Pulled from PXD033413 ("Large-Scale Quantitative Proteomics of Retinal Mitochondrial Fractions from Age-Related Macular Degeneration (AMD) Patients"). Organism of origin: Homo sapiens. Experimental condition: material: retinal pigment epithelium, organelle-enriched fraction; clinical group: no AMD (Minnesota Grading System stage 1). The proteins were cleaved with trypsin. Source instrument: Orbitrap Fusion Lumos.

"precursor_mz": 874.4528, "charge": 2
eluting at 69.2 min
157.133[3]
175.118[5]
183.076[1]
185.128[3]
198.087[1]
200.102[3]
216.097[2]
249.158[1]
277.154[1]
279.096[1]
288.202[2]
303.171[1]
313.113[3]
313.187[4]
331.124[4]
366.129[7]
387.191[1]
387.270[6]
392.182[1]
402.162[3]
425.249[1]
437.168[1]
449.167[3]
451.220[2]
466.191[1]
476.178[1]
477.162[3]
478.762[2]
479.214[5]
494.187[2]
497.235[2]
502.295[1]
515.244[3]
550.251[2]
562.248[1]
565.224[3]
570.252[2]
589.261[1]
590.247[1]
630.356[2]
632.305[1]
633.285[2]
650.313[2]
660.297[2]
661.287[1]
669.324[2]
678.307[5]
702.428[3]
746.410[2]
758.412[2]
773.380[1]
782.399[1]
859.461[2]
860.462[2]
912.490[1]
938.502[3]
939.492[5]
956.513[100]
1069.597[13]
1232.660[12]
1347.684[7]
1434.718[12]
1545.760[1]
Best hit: IAQSDYIPTQQDVLR as its M+1 isotope - 90%
PTMs: none; Formula: C76H123N21O26; Theoretical neutral mass: 1745.8948 Da; Explained intensity: 87%; Neutral mass: 1746.891 Da (M+1 peak); Residues the ladder does not order: I1-A2
Fragment matches: 175.118 [y1]; 288.202 [y2]; 387.270 [y3]; 502.295 [y4]; 630.356 [y5]; 758.412 [y6]; 859.461 [y7]; 956.513 [y8]; 478.762 [y8²⁺]; 1069.597 [y9]; 1232.660 [y10]; 1347.684 [y11]; 1434.718 [y12]; 185.128 [b2]; 313.187 [b3]; 515.244 [b5]; 678.307 [b6]; 938.502 [y8-H2O]; 939.492 [y8-NH3]; 1545.760 [y13-NH3]; 497.235 [b5-H2O]; 660.297 [b6-H2O]; 661.287 [b6-NH3]; 773.380 [b7-H2O]; 157.133 [a2]; 650.313 [a6]; 198.087 [internal QS-H2O]; 200.102 [internal AQ]; 216.097 [internal QS]; 249.158 [internal YI-CO]; 277.154 [internal YI]; 279.096 [internal DY]; 313.113 [internal QSD-H2O]; 331.124 [internal QSD]; 366.129 [internal SDY]; 392.182 [internal DYI]; 402.162 [internal AQSD]; 479.214 [internal SDYI]; 494.187 [internal QSDY]; 570.252 [internal PTQQD]; 860.462 [y7 iso1]